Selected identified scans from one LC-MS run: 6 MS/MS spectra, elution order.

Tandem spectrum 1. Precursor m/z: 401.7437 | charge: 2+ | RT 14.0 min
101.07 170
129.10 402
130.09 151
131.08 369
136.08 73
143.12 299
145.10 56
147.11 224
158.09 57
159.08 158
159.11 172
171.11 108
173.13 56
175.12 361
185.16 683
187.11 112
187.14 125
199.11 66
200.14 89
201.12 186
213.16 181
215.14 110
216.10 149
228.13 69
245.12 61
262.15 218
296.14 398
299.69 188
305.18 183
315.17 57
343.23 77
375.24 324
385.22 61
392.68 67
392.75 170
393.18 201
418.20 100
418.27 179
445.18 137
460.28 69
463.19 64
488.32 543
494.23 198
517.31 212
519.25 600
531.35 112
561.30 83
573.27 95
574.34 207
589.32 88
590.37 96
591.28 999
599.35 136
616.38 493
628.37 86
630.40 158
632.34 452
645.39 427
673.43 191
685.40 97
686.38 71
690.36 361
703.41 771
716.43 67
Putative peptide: VSQILSR
Estimated confidence: secure
Mods: none
Peaks accounted for:
101.07 170 imm. Q
129.10 402 ?
130.09 151 ?
131.08 369 ?
136.08 73 ?
143.12 299 ?
145.10 56 ?
147.11 224 ?
158.09 57 y1-NH3
159.08 158 ?
159.11 172 a2
171.11 108 ?
173.13 56 ?
175.12 361 y1
185.16 683 ?
187.11 112 b2
187.14 125 ?
199.11 66 ?
200.14 89 ?
201.12 186 ?
213.16 181 ?
215.14 110 ?
216.10 149 ?
228.13 69 ?
245.12 61 y2-NH3
262.15 218 y2
296.14 398 ?
299.69 188 y5-H2O^2
305.18 183 ?
315.17 57 b3
343.23 77 ?
375.24 324 y3
385.22 61 ?
392.68 67 ?
392.75 170 ?
393.18 201 ?
418.20 100 ?
418.27 179 ?
445.18 137 ?
460.28 69 ?
463.19 64 ?
488.32 543 y4
494.23 198 ?
517.31 212 ?
519.25 600 ?
531.35 112 ?
561.30 83 ?
573.27 95 ?
574.34 207 ?
589.32 88 ?
590.37 96 ?
591.28 999 ?
599.35 136 y5-NH3
616.38 493 y5
628.37 86 b6
630.40 158 ?
632.34 452 ?
645.39 427 ?
673.43 191 ?
685.40 97 y6-H2O
686.38 71 y6-NH3
690.36 361 ?
703.41 771 y6
716.43 67 ?

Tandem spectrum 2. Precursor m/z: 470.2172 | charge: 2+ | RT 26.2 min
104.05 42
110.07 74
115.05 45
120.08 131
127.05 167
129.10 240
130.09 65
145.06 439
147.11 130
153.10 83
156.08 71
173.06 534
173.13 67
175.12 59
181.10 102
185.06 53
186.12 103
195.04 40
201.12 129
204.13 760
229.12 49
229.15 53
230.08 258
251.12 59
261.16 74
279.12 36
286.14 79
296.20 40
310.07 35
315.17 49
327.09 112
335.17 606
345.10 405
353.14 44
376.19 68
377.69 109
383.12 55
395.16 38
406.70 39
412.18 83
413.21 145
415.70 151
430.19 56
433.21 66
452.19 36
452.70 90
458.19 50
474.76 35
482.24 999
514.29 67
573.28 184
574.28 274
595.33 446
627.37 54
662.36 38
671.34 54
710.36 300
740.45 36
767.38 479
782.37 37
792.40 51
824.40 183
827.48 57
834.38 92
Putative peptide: DGGDIFMGK
Estimated confidence: secure
Mods: none
Peaks accounted for:
104.05 42 imm. M
110.07 74 ?
115.05 45 internal GG
120.08 131 imm. F
127.05 167 ?
129.10 240 y1-H2O
130.09 65 y1-NH3
145.06 439 a2
147.11 130 y1
153.10 83 ?
156.08 71 ?
173.06 534 b2
173.13 67 ?
175.12 59 ?
181.10 102 ?
185.06 53 ?
186.12 103 y2-H2O
195.04 40 ?
201.12 129 internal DI-CO
204.13 760 y2
229.12 49 internal DI
229.15 53 ?
230.08 258 b3
251.12 59 internal FM-CO
261.16 74 internal IF
279.12 36 internal FM
286.14 79 internal GDI
296.20 40 ?
310.07 35 ?
315.17 49 ?
327.09 112 b4-H2O
335.17 606 y3
345.10 405 b4
353.14 44 ?
376.19 68 internal DIF
377.69 109 ?
383.12 55 ?
395.16 38 ?
406.70 39 ?
412.18 83 ?
413.21 145 ?
415.70 151 ?
430.19 56 a5
433.21 66 internal GDIF
452.19 36 ?
452.70 90 ?
458.19 50 b5
474.76 35 ?
482.24 999 y4
514.29 67 ?
573.28 184 ?
574.28 274 ?
595.33 446 y5
627.37 54 ?
662.36 38 ?
671.34 54 ?
710.36 300 y6
740.45 36 ?
767.38 479 y7
782.37 37 ?
792.40 51 ?
824.40 183 y8
827.48 57 ?
834.38 92 ?

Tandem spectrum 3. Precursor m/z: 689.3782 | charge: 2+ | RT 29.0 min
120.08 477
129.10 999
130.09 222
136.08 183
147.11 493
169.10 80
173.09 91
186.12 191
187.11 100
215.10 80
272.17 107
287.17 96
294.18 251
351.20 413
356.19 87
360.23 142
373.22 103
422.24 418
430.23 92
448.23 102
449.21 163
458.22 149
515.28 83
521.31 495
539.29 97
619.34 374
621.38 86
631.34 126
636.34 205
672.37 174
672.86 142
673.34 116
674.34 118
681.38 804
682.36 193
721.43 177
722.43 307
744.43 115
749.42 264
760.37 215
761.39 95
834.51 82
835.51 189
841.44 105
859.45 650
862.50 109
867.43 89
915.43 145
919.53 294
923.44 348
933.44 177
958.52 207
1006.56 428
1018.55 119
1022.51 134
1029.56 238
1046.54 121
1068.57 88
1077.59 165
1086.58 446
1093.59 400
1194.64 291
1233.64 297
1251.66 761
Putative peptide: ATENQITFIGGVK
Estimated confidence: probable
Mods: none
Peaks accounted for:
120.08 477 imm. F
129.10 999 y1-H2O
130.09 222 y1-NH3
136.08 183 ?
147.11 493 y1
169.10 80 ?
173.09 91 b2
186.12 191 ?
187.11 100 ?
215.10 80 ?
272.17 107 ?
287.17 96 ?
294.18 251 ?
351.20 413 ?
356.19 87 ?
360.23 142 y4
373.22 103 ?
422.24 418 ?
430.23 92 ?
448.23 102 ?
449.21 163 ?
458.22 149 ?
515.28 83 ?
521.31 495 ?
539.29 97 ?
619.34 374 ?
621.38 86 ?
631.34 126 ?
636.34 205 ?
672.37 174 ?
672.86 142 ?
673.34 116 ?
674.34 118 ?
681.38 804 ?
682.36 193 ?
721.43 177 y7
722.43 307 ?
744.43 115 ?
749.42 264 ?
760.37 215 ?
761.39 95 ?
834.51 82 y8
835.51 189 ?
841.44 105 ?
859.45 650 ?
862.50 109 ?
867.43 89 ?
915.43 145 ?
919.53 294 ?
923.44 348 ?
933.44 177 ?
958.52 207 ?
1006.56 428 ?
1018.55 119 ?
1022.51 134 ?
1029.56 238 ?
1046.54 121 ?
1068.57 88 ?
1077.59 165 ?
1086.58 446 ?
1093.59 400 ?
1194.64 291 ?
1233.64 297 ?
1251.66 761 ?

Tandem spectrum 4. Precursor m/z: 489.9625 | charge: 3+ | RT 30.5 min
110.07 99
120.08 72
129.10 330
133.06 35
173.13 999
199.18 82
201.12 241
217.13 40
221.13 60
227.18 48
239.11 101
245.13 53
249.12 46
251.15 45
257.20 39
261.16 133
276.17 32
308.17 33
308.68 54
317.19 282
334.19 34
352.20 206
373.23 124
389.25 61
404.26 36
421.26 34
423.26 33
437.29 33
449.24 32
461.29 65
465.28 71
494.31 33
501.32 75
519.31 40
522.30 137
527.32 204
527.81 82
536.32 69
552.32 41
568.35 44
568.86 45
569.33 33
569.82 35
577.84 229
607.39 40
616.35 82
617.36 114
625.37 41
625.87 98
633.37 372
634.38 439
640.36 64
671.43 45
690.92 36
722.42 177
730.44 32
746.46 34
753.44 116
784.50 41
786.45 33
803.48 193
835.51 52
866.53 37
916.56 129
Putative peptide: SLLTHLGLPFKKN
Estimated confidence: secure
Mods: none
Peaks accounted for:
110.07 99 imm. H
120.08 72 imm. F
129.10 330 ?
133.06 35 y1
173.13 999 a2
199.18 82 internal LL-CO
201.12 241 b2
217.13 40 internal PF-CO
221.13 60 ?
227.18 48 internal LL
239.11 101 internal TH
245.13 53 internal PF
249.12 46 ?
251.15 45 internal HL
257.20 39 internal KK
261.16 133 y2
276.17 32 internal FK
308.17 33 internal HLG
308.68 54 y5-NH3^2
317.19 282 y5^2
334.19 34 internal LTH-H2O
352.20 206 internal LTH
373.23 124 internal PFK
389.25 61 y3
404.26 36 ?
421.26 34 internal HLGL
423.26 33 y11^3
437.29 33 ?
449.24 32 ?
461.29 65 ?
465.28 71 internal LLTH
494.31 33 ?
501.32 75 internal PFKK
519.31 40 ?
522.30 137 ?
527.32 204 y9^2
527.81 82 ?
536.32 69 y4
552.32 41 b5
568.35 44 ?
568.86 45 ?
569.33 33 y10-NH3^2
569.82 35 ?
577.84 229 y10^2
607.39 40 ?
616.35 82 y5-NH3
617.36 114 ?
625.37 41 y11-H2O^2
625.87 98 y11-NH3^2
633.37 372 y5
634.38 439 y11^2
640.36 64 ?
671.43 45 ?
690.92 36 y12^2
722.42 177 b7
730.44 32 ?
746.46 34 y6
753.44 116 ?
784.50 41 ?
786.45 33 y7-NH3
803.48 193 y7
835.51 52 b8
866.53 37 ?
916.56 129 y8

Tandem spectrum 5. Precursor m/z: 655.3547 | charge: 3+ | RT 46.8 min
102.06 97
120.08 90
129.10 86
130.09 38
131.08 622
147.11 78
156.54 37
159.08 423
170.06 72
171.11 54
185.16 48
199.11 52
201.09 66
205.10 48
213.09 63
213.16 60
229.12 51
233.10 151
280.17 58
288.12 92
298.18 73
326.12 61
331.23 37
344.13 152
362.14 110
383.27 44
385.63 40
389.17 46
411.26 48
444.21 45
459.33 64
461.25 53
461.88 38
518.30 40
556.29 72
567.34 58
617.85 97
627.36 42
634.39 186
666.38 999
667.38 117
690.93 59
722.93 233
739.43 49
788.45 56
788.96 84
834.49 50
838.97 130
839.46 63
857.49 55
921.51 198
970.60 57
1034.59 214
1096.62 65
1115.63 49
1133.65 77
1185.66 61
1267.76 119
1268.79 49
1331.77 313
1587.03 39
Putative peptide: SAETMLPTVISM[Oxidation]LDKLAK
Estimated confidence: secure
Mods: oxidation on M12
Peaks accounted for:
102.06 97 imm. E
120.08 90 ?
129.10 86 y1-H2O
130.09 38 y1-NH3
131.08 622 a2
147.11 78 y1
156.54 37 ?
159.08 423 b2
170.06 72 ?
171.11 54 internal PT-CO
185.16 48 internal VI-CO
199.11 52 internal PT
201.09 66 internal AE
205.10 48 internal TM-CO
213.09 63 ?
213.16 60 internal VI
229.12 51 internal LD
233.10 151 internal TM
280.17 58 internal PTV-H2O
288.12 92 b3
298.18 73 internal PTV
326.12 61 ?
331.23 37 y3
344.13 152 internal ETM-H2O
362.14 110 internal ETM
383.27 44 ?
385.63 40 ?
389.17 46 b4
411.26 48 internal LPTV
444.21 45 ?
459.33 64 y4
461.25 53 y8^2
461.88 38 ?
518.30 40 ?
556.29 72 ?
567.34 58 y10^2
617.85 97 y11^2
627.36 42 ?
634.39 186 y12-CH4SO^2
666.38 999 y12^2
667.38 117 ?
690.93 59 y13-CH4SO^2
722.93 233 y13^2
739.43 49 ?
788.45 56 y14^2
788.96 84 ?
834.49 50 y7
838.97 130 y15^2
839.46 63 ?
857.49 55 ?
921.51 198 y8
970.60 57 y9-CH4SO
1034.59 214 y9
1096.62 65 ?
1115.63 49 y10-H2O
1133.65 77 y10
1185.66 61 ?
1267.76 119 y12-CH4SO
1268.79 49 ?
1331.77 313 y12
1587.03 39 ?

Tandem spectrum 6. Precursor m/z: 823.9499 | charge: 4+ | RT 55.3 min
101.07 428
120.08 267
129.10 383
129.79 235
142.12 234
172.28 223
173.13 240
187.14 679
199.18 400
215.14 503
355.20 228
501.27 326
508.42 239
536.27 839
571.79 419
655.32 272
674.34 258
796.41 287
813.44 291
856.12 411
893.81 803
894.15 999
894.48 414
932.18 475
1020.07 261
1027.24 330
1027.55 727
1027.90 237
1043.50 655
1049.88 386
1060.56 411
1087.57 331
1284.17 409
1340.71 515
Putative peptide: LTGTQIIELADRLQISVADLVNQQHPEYK
Estimated confidence: probable
Mods: none
Peaks accounted for:
101.07 428 imm. Q
120.08 267 ?
129.10 383 y1-H2O
129.79 235 ?
142.12 234 ?
172.28 223 ?
173.13 240 ?
187.14 679 a2
199.18 400 ?
215.14 503 b2
355.20 228 b4-H2O
501.27 326 b5
508.42 239 ?
536.27 839 y4
571.79 419 y9^2
655.32 272 y5-H2O
674.34 258 ?
796.41 287 ?
813.44 291 ?
856.12 411 y22^3
893.81 803 y23^3
894.15 999 ?
894.48 414 ?
932.18 475 ?
1020.07 261 ?
1027.24 330 ?
1027.55 727 ?
1027.90 237 ?
1043.50 655 ?
1049.88 386 ?
1060.56 411 y28^3
1087.57 331 ?
1284.17 409 ?
1340.71 515 ?

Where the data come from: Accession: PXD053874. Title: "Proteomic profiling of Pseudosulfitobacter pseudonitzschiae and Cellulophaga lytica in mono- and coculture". Organisms in this study: Cellulophaga lytica and Pseudosulfitobacter pseudonitzschiae. The sample was digested using trypsin. Tandem mass spectra were obtained on Orbitrap Exploris 480 by means of HCD fragmentation.